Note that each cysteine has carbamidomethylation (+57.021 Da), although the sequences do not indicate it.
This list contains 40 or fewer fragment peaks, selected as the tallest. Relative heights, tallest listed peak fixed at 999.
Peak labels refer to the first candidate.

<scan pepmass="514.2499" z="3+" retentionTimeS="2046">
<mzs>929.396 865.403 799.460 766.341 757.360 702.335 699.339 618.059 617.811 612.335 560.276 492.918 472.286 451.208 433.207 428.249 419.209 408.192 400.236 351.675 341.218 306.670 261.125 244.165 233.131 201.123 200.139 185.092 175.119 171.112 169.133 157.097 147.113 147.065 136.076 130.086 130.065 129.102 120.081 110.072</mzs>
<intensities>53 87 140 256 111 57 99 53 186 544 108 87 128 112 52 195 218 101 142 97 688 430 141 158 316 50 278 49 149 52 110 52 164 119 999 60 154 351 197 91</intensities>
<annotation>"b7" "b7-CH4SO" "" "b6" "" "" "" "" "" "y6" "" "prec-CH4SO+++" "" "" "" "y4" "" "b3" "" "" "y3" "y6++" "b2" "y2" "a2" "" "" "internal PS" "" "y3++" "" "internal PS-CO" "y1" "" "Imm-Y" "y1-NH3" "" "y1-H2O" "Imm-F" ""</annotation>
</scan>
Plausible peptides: {"M[Oxidation]LFKDDYPSSPPK": "very strong, 99%"}
Molecular formula: C70H105N15O22S
Precursor mass error: -0.0 ppm
Intensity explained: 67%
Residues whose order the peaks leave open: M1-L2, K4-D6, P8-S9

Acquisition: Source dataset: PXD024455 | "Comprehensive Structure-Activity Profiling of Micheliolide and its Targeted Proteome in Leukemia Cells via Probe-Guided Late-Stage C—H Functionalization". The specimen is from Homo sapiens. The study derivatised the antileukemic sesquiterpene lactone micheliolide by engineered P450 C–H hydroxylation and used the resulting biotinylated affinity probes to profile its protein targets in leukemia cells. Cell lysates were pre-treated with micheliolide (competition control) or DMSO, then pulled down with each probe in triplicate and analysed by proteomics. Experimental condition: strain: M9-ENL1; material: cell lysate; extract: neutravidin pull-down with biotinylated micheliolide probe. The digestion used trypsin. Recorded with HCD fragmentation (instrument: Q Exactive Plus).